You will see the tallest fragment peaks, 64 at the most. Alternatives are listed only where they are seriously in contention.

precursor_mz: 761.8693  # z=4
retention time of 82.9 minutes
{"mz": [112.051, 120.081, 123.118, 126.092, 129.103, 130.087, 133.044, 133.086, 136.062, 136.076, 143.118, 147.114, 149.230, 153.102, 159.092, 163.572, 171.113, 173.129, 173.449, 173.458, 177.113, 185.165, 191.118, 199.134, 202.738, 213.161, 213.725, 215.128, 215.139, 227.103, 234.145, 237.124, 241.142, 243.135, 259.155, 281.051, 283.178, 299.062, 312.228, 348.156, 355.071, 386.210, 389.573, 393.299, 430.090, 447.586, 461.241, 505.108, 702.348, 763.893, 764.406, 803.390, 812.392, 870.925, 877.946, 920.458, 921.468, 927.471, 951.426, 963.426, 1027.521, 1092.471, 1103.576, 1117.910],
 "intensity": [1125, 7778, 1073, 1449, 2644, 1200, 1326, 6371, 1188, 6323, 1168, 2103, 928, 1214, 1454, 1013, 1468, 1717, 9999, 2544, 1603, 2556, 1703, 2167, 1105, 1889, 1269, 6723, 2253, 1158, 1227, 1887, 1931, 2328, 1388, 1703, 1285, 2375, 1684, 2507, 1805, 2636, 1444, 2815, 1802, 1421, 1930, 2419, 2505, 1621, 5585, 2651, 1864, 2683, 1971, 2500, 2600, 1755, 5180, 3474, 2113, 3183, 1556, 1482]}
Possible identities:
* EADASKLPWGEKDVDVVLEC[Carbamidomethyl]TGFYTSK, probability 90%
PTMs: carbamidomethylation on C20; Chemical formula: C135H206N32O46S; Theoretical neutral mass: 3043.4485 Da; Precursor mass error: -0.1 ppm; Intensity explained: 29%; Residues whose order the peaks leave open: E1-V16, G22-T25
Interpreted peaks: 120.081 is imm. F; 129.103 is y1-H2O; 130.087 is y1-NH3; 133.044 is imm. C(cam); 136.076 is imm. Y; 147.114 is y1; 159.092 is y3-H2O++; 234.145 is y2; 312.228 is internal-VVL; 702.348 is y6; 803.390 is y7; 812.392 is b15-H2O++; 870.925 is b16++; 920.458 is b17++; 963.426 is y8; 1092.471 is y9

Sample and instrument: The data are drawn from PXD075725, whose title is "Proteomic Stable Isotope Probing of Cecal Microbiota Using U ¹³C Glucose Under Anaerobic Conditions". Experimental condition: organism: mouse cecal microbiota; treatment: 100% U-13C glucose labelling; medium: deoxygenated M9 medium with 0.3 g/L sodium thioglycolate; setting: anaerobic incubation. Digestion enzyme: trypsin. Acquisition: HCD on Orbitrap Fusion Lumos.